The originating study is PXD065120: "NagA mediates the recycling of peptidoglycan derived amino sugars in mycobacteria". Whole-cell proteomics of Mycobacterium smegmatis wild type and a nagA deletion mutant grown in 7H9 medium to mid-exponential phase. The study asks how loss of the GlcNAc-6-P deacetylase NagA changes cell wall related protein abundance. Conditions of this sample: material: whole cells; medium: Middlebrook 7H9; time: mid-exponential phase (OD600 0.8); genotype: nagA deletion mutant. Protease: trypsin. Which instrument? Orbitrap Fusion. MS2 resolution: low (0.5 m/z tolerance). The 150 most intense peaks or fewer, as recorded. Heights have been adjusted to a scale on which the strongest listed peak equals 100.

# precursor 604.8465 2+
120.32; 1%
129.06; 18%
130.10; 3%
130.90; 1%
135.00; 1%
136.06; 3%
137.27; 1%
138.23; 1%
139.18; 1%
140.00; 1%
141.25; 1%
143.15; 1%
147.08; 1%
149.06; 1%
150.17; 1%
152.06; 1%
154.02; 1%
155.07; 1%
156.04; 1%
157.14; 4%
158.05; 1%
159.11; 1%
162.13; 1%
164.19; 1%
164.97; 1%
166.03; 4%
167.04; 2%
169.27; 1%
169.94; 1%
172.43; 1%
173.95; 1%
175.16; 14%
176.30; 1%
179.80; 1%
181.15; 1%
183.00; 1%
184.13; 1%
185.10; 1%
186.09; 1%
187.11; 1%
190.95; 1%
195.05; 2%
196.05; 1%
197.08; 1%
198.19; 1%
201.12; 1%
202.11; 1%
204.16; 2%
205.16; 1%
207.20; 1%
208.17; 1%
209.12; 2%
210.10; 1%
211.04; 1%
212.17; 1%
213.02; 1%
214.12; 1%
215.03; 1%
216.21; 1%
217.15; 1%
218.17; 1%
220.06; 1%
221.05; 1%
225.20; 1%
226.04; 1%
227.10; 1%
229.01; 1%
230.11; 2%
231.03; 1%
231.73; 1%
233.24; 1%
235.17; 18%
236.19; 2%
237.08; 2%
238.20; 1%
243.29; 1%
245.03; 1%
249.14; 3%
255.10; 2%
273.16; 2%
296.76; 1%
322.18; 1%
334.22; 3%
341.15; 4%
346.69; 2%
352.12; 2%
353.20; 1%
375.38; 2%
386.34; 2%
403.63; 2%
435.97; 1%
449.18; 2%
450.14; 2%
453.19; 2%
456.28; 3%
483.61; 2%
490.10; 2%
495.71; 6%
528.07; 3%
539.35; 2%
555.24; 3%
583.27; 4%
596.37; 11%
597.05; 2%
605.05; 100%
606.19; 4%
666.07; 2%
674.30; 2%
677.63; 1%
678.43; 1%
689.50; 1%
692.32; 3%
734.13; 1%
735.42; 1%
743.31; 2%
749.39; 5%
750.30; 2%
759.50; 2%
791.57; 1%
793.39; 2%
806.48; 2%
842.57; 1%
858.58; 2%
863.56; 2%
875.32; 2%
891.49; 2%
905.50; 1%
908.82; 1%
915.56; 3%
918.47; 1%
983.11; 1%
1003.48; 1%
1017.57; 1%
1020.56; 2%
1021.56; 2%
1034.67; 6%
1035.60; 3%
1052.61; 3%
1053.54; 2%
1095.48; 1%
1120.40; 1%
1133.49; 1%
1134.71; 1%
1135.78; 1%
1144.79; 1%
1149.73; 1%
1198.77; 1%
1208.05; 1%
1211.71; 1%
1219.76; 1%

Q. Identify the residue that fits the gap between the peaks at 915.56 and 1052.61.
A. That is a gap of 137.05, so it matches histidine (H) (residue mass 137.06).

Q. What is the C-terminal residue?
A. R, that is, arginine.

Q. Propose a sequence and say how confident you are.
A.
#1 RHGVAAITLDR	99%

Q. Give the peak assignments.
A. 175.16 y1, 759.50 y7, 858.58 y8, 915.56 y9, 1052.61 y10, 450.14 b4, 806.48 b8, 1034.67 b10, 157.14 y1-H2O, 273.16 y2-NH3, 334.22 b3-NH3, 1017.57 b10-NH3, 129.06 a1, 1053.54 y10 iso1

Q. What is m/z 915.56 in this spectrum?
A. m/z 915.56 corresponds to y9, i.e. the last 9 residues (GVAAITLDR), charge 1+.

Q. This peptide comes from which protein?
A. Aminotransferase class IV (dat, I7GEU9), residues 124 to 134.